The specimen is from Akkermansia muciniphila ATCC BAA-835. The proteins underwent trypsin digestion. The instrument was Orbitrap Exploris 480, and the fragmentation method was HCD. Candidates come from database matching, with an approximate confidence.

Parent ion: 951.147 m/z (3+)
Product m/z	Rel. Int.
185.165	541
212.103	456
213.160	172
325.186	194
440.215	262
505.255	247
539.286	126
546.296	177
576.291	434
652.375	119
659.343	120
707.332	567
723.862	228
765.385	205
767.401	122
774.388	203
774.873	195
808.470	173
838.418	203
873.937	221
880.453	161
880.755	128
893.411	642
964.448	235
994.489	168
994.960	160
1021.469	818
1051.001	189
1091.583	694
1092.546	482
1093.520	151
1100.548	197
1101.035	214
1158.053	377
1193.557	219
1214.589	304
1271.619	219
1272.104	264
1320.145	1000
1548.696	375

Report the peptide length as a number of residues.
26 amino acid residues.

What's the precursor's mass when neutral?
Applying (m/z − 1.00728) × 3 yields 2850.419 Da.

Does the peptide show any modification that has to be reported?
No.

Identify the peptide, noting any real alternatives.
VIPNLDVIRPADPEETAGAWMAAMQR, confident, 99%

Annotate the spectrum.
505.255	y4
576.291	y5 +A
707.332	y6 +M
893.411	y7 +W
964.448	y8 +A
1021.469	y9 +G
1193.557	y11 +TA
1548.696	y14 +PEE
1051.001	y19^2
1158.053	y21^2 +DV
1214.589	y22^2 +L
1271.619	y23^2 +N
1320.145	y24^2 +P
213.160	b2 +VI
185.165	a2
212.103	int(PN)
325.186	int(IPN)
440.215	int(PNLD)
539.286	int(PNLDV)

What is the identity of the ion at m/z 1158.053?
Ion y21^2 is the peak at m/z 1158.053: the last 21 residues (DVIRPADPEETAGAWMAAMQR), charge 2+.

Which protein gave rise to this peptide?
Transketolase (Amuc_0530, B2UNZ8), residues 497 to 522.

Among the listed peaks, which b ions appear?
b2.

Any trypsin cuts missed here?
No site was missed.